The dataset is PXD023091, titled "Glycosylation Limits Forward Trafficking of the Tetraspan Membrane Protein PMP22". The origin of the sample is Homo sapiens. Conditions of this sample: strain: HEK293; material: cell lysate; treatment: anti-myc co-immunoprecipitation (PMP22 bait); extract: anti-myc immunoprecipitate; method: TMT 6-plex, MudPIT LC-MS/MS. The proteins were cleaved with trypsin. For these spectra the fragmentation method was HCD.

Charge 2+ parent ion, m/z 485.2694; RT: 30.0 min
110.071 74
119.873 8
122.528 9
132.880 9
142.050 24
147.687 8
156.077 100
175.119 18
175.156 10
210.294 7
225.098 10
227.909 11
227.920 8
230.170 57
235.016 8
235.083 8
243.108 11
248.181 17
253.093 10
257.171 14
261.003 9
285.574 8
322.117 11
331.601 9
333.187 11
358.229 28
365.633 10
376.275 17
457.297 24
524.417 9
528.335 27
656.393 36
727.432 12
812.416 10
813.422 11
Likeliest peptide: [+229.1629]-QVAQASH 99%
Formula: C38[13C]4H69N12[15N]O13
Precursor error: +0.0 ppm
Matched intensity: 58%
Bonds covered: 6 of 6
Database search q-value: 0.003
Source protein: Protein SCO2 homolog, mitochondrial (SCO2, O43819)
Organism: Homo sapiens
Cleavage: one end was not made by the enzyme
Order taken from the database: none
Assigned peaks: imm H = 110.071, y1 = 156.077, y2-H2O = 225.098, intact tag = 230.170, y2 = 243.108, b1 = 358.229, b2 = 457.297, b3 = 528.335, b4 = 656.393, b5 = 727.432